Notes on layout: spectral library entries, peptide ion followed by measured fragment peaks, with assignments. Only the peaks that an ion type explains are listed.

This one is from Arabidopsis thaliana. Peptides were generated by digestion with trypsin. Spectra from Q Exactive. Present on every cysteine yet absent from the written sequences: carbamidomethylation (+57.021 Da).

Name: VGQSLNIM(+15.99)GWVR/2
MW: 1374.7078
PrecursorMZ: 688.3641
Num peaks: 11
517.291 35 y4
600.331 32 y5-CH4SO
664.326 47 y5
777.420 40 y6
827.458 71 y7-CH4SO
891.458 90 y7
940.540 41 y8-CH4SO
1004.540 48 y8
1027.573 100 y9-CH4SO
1091.568 88 y9
1212.647 29 y11-CH4SO
How sure: 99%